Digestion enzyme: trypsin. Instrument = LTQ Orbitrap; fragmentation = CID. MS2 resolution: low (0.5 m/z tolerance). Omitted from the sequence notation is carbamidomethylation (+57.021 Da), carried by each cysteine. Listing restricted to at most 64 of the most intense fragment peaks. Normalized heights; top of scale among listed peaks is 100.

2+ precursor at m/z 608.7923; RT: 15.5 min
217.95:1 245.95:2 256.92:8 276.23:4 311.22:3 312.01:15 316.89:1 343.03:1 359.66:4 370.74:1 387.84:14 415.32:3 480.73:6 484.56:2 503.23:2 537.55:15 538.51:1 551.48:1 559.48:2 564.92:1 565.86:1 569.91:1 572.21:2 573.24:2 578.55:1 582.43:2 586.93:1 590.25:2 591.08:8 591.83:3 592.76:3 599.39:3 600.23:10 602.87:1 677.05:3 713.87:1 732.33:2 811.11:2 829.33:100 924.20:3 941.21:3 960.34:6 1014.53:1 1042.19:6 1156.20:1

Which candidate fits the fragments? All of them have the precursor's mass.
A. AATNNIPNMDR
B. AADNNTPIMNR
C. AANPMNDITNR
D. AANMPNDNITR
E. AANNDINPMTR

Option D. In terms of matched b and y ions, the counts are 4 for A, 5 for B, 10 for C, 15 for D and 10 for E.

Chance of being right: 99%
Assignments:
  829.33 y7
  537.55 y9++
  387.84 b4
  256.92 b3
  1042.19 b10
  480.73 y8++
  960.34 y8
  276.23 y2
  599.39 b6
  924.20 b9-NH3
  415.32 y7++
  941.21 b9
  503.23 y4
  732.33 y6